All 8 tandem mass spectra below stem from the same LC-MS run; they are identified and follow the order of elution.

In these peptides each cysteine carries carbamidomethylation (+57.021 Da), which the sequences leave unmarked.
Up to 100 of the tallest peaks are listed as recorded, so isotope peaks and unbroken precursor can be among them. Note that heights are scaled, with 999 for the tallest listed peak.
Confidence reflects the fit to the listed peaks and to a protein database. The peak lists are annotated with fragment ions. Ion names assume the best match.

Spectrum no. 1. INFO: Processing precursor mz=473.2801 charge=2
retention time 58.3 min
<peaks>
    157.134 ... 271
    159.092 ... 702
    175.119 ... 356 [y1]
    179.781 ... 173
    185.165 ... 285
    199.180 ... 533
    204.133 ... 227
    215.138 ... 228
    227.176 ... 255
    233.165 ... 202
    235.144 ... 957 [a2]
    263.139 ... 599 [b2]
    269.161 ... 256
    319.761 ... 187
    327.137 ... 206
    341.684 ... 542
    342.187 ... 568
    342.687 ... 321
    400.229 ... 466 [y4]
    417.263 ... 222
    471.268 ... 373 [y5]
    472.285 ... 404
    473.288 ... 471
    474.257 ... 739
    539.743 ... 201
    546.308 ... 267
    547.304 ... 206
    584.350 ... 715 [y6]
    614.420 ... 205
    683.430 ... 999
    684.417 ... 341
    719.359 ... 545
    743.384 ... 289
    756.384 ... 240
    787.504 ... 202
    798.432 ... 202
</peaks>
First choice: YVVIAPGAR
ID confidence: 99%

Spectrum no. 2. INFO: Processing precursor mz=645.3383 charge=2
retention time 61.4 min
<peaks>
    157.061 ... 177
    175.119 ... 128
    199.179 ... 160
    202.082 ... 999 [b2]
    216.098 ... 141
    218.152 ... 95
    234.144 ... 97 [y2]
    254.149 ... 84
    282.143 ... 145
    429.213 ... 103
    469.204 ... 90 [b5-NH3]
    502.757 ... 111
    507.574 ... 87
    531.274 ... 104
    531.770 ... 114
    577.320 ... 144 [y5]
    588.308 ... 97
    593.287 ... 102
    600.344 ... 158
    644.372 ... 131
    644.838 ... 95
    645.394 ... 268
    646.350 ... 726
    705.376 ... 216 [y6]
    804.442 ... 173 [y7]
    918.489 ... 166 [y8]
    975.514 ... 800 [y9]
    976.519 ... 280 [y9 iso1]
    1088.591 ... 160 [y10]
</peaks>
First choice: SNIGNVQTELSK
ID confidence: 99%

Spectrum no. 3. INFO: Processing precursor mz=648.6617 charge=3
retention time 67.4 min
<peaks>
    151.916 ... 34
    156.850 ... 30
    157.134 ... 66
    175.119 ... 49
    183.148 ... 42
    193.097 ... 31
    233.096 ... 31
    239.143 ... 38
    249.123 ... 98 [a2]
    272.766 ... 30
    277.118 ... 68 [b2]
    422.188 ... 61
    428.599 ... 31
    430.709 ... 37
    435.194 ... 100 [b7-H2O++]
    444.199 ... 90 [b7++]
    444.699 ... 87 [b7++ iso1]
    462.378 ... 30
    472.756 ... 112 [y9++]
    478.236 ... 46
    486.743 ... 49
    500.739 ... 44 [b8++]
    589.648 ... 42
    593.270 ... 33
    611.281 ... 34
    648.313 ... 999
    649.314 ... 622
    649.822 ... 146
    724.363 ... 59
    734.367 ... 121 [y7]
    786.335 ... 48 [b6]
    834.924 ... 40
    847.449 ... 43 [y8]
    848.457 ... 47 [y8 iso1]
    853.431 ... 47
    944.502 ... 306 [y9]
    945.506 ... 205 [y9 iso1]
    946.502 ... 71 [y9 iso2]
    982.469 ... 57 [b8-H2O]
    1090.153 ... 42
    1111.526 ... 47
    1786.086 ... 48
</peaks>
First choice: FEKDEHTIPLNDGISTK
ID confidence: 90%

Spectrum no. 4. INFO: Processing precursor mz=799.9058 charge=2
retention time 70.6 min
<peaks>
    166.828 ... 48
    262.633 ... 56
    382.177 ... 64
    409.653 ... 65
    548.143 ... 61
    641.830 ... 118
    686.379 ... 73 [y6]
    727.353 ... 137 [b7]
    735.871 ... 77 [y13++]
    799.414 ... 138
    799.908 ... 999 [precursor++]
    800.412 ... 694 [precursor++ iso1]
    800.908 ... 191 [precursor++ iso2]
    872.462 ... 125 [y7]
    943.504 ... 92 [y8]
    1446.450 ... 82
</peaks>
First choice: KGGEFHAWSPEVVR
ID confidence: 90%

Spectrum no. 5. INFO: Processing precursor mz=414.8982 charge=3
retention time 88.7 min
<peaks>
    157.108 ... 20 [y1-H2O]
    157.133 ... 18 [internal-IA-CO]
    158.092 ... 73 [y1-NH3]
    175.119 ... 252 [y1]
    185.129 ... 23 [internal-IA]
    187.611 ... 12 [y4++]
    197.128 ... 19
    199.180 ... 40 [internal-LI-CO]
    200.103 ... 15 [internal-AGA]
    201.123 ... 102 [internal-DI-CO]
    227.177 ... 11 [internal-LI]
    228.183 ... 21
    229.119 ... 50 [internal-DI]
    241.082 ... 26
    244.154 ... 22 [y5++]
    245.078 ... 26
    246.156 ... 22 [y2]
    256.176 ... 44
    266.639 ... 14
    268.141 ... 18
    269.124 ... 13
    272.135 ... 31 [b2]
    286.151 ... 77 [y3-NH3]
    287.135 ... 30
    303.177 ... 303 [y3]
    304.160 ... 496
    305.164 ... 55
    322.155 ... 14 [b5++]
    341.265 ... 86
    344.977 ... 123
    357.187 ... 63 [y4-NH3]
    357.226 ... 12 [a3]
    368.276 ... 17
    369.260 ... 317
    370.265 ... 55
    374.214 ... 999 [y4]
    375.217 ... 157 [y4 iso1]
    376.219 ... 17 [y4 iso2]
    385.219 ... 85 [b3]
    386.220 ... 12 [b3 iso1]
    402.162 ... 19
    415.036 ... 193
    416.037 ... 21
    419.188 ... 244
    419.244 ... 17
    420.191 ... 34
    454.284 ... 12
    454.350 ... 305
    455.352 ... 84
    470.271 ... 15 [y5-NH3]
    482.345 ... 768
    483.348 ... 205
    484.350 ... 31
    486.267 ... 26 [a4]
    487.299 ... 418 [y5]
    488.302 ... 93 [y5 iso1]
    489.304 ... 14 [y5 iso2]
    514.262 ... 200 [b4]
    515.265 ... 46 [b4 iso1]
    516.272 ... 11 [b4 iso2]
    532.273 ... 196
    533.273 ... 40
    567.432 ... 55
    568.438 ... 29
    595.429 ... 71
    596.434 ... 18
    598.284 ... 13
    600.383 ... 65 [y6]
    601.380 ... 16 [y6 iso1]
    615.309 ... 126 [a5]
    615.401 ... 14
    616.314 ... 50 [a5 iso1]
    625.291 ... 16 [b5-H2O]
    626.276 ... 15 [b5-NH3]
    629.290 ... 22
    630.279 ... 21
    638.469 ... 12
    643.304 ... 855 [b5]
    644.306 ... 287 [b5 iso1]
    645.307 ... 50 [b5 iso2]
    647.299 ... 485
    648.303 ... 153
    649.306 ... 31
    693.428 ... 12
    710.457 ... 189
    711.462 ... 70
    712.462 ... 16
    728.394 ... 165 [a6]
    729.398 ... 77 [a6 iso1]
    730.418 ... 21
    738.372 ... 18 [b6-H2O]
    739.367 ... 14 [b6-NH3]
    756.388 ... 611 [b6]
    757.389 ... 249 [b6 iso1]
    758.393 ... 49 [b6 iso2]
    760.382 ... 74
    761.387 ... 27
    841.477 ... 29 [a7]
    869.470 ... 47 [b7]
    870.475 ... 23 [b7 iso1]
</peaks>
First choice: RDIEELIAGAR
ID confidence: 99%
Another precursor seems to contribute: RVLIIDIDER [z=3] - 256.176 = b2, 304.160 = y2, 369.260 = b3, 419.188 = y3, 482.345 = b4, 532.273 = y4, 595.429 = b5, 647.299 = y5, 710.457 = b6, 760.382 = y6

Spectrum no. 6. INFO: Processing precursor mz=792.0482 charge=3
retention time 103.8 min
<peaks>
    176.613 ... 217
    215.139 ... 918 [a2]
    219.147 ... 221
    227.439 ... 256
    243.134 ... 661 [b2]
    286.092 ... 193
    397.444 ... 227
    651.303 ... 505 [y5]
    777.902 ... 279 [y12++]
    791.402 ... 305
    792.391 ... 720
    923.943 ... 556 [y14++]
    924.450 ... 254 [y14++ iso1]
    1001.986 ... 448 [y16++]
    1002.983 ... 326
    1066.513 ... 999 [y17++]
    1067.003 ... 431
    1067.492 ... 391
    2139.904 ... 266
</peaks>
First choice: LEEGVYEIEKFEEKPDYEK
ID confidence: 90%

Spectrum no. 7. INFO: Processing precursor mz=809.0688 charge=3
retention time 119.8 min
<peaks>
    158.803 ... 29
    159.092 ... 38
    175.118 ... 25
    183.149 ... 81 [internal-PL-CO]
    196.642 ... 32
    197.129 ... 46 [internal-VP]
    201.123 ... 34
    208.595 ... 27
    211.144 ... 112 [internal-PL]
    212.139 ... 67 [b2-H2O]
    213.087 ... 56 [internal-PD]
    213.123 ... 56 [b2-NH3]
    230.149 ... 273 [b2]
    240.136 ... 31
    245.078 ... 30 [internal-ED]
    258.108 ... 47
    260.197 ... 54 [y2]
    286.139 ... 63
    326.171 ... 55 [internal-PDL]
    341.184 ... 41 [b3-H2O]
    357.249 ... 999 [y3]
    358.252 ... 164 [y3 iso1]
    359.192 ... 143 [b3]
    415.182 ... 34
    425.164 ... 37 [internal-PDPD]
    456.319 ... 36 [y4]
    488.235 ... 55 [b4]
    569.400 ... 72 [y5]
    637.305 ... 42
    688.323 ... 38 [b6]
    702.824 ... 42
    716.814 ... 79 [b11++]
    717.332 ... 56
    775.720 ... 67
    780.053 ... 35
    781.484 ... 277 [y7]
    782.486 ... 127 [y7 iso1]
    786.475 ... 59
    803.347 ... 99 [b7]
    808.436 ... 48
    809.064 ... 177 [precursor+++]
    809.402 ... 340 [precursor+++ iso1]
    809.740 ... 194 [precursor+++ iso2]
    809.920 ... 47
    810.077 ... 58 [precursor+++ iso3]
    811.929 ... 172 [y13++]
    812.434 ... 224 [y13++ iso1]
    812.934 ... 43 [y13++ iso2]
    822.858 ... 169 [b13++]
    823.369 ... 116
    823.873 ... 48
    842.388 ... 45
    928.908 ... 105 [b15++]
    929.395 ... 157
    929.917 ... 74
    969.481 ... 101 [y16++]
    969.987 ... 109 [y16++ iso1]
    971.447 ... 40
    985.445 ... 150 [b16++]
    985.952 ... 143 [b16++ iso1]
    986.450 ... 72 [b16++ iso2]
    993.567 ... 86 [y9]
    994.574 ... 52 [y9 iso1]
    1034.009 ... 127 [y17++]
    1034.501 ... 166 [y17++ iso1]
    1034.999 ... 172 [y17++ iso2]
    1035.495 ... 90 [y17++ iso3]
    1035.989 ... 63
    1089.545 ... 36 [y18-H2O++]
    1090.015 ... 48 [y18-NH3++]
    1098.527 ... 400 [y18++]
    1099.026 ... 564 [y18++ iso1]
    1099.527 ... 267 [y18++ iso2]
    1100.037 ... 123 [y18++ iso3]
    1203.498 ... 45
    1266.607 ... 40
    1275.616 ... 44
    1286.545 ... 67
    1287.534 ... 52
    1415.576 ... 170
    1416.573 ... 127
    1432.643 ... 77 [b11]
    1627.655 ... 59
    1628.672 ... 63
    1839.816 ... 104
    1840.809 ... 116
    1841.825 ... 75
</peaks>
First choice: TKEEAEDYRYFPDPDLVPLK
ID confidence: 99%

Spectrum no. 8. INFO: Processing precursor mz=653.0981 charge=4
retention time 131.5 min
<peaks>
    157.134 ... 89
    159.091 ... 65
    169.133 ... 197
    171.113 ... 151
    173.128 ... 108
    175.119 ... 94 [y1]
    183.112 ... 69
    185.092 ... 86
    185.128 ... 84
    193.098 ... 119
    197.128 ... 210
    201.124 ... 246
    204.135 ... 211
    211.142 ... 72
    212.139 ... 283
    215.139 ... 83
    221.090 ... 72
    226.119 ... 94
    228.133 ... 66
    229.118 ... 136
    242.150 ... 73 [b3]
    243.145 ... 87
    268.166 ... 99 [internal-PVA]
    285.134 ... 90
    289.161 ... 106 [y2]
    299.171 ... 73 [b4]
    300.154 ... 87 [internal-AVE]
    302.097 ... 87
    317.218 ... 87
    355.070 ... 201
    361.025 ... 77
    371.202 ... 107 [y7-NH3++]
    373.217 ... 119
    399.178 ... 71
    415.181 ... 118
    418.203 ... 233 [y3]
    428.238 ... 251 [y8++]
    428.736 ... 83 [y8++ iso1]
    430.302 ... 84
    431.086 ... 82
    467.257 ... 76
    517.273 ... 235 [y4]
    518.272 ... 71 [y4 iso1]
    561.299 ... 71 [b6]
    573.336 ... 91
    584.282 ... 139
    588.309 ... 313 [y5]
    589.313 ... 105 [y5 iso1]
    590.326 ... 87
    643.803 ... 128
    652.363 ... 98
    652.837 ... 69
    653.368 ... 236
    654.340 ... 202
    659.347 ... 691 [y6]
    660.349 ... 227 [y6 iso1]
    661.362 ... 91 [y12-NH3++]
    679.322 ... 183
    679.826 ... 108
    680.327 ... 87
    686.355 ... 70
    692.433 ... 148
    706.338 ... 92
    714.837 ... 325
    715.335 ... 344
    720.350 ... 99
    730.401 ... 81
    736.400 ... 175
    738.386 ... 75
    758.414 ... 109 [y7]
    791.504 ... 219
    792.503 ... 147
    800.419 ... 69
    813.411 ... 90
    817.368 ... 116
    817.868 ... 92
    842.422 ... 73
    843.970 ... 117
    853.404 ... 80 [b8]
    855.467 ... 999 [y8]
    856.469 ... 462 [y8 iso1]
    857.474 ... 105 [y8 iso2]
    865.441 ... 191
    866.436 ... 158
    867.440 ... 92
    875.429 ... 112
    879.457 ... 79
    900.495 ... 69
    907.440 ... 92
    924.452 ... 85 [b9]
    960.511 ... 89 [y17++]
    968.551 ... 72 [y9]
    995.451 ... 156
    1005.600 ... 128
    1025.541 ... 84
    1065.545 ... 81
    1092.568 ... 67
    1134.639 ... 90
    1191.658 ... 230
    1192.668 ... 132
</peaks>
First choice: GAIGYVEYAYAIQNKIPVAAVENR
ID confidence: 98%

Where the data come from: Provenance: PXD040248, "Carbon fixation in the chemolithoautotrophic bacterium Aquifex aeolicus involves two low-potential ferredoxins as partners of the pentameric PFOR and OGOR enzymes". Biological source: Aquifex aeolicus. Conditions of this sample: strain: VF5; material: cells; medium: SME mineral medium with H2/CO2 and thiosulfate; time: late exponential phase; extract: soluble fraction. The protease here was trypsin. Tandem mass spectra were obtained on Q Exactive by means of HCD fragmentation.